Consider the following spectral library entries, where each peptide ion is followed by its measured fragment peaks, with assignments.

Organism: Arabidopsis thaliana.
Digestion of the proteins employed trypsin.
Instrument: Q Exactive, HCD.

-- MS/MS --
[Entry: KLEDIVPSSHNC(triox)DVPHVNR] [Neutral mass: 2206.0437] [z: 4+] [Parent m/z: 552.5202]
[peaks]
    171.113	3
    175.119	4 "y1"
    197.165	2
    201.123	3
    226.248	26
    235.119	4 "b4-17^2+"
    242.186	2 "b2"
    245.077	3 "int ED"
    251.150	2
    263.148	19 "y4^2+"
    286.177	2
    289.162	7 "y2"
    311.675	100 "y5^2+"
    358.161	6 "int LED"
    361.209	17 "y6^2+"
    371.229	3 "b3"
    388.230	12 "y3"
    409.183	2 "int PSSH"
    418.723	10 "y7^2+"
    440.251	3
    457.230	3 "int EDIV"
    468.243	3 "b4-18"
    486.257	10 "b4"
    498.215	3
    503.888	35 "y13^3+"
    518.131	3 "int HNC(triox)D"
    520.639	3
    523.226	4 "int PSSHN"
    525.290	10 "y4"
    536.911	3 "y14^3+"
    548.014	3 "p-18^4+"
    548.265	8 "p-17^4+"
    548.514	7 "p-17^4+ isotope"
    566.269	2
    571.344	5 "a5"
    581.332	3 "b5-18"
    589.202	2
    599.340	49 "b5"
    605.163	2
    605.316	4 "y5-17"
    610.814	5 "b11^2+"
    622.343	62 "y5"
    622.409	2
    632.338	8
    663.283	2 "y11^2+"
    670.416	5 "a6"
    680.402	2 "b6-18"
    698.409	33 "b6"
    704.377	5 "y6-17"
    706.801	3 "y12^2+"
    707.283	3
    721.413	5 "y6"
    729.930	2
    743.829	4 "b13^2+"
    746.326	5 "y13-18^2+"
    750.332	2
    755.329	46 "y13^2+"
    772.226	5
    779.364	2
    789.247	28
    793.362	3 "b14^2+"
    860.321	7
    870.304	2
    888.314	13
ID confidence: 0.90

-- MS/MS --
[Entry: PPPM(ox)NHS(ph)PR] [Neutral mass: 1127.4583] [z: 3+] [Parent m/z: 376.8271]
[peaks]
    126.055	9
    129.102	2
    136.076	8
    167.118	3 "a2"
    175.119	9 "y1"
    195.113	3 "b2"
    226.248	20
    234.177	5
    268.093	5
    272.153	2
    272.172	52 "y2"
    284.683	3
    285.185	7
    288.618	2 "y4^2+"
    309.819	2
    311.816	2
    312.152	3
    322.835	2
    323.143	4
    323.170	3
    328.839	2
    331.658	3
    334.728	17
    335.229	100
    338.801	2
    341.193	4 "y3-98"
    344.168	13 "p-98^3+"
    344.476	11 "y8^3+"
    349.819	3
    350.173	8
    352.168	2
    355.494	14 "p-64^3+"
    370.823	2 "p-18^3+"
    371.151	6 "p-17^3+"
    380.166	11 "b7-98^2+"
    380.629	3
    386.697	8
    410.182	3
    418.696	15 "y7-98^2+"
    426.709	2
    427.700	2
    429.154	8 "b7^2+"
    435.222	21
    435.685	8 "y7-64^2+"
    439.169	3 "y3"
    444.227	4
    458.217	4
    458.711	5
    459.176	2
    467.222	37 "y8-98^2+"
    467.683	10 "y7^2+"
    476.227	6
    478.255	3 "y4-98"
    484.211	12 "y8-64^2+"
    485.251	5
    488.320	2
    507.699	4 "y8-17^2+"
    516.210	20 "y8^2+"
    526.763	2
    565.218	4
    592.296	2 "y5-98"
    598.274	6
    633.277	3
    662.271	8
ID confidence: 0.99

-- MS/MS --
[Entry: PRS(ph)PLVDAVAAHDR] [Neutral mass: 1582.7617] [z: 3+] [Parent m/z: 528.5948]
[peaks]
    171.113	4 "int AV"
    175.119	16 "y1"
    187.071	3 "int DA"
    214.106	8 "y3^2+"
    226.248	22
    244.166	10
    249.625	11 "y4^2+"
    254.161	6 "b2"
    285.143	24 "y5^2+"
    286.140	3 "int VDA"
    290.146	4 "y2"
    302.154	31
    316.152	4 "b5^2+"
    323.184	6 "b3-98"
    334.678	11 "y6^2+"
    351.688	12
    365.686	7 "b6^2+"
    370.196	10 "y7^2+"
    374.211	4 "b7-98^2+"
    386.212	5
    409.731	8 "b8-98^2+"
    421.159	9 "b3"
    423.199	28 "b7^2+"
    427.205	22 "y3"
    428.251	9
    444.721	9
    447.917	3
    456.589	7
    458.718	30 "b8^2+"
    462.593	13
    472.917	6
    480.575	6
    483.572	5
    485.249	4
    489.248	18
    494.258	5
    495.251	50
    495.934	19 "p-98^3+"
    498.242	39 "y4"
    498.760	4
    501.938	5
    502.274	5
    508.252	9 "b9^2+"
    522.236	4
    522.595	6 "p-18^3+"
    533.320	4 "b5-98"
    543.770	5 "b10^2+"
    569.279	100 "y5"
    582.312	6 "y11^2+"
    603.301	4 "a5"
    631.296	20 "b5"
    632.390	4 "b6-98"
    668.348	21 "y6"
    702.376	4
    730.368	8 "b6"
    739.386	11 "y7"
    747.412	5 "b7-98"
    817.361	3
    818.449	7 "b8-98"
    845.392	16 "b7"
    854.413	25 "y8"
    916.429	35 "b8"
    953.482	4 "y9"
    1015.499	7 "b9"
ID confidence: 0.99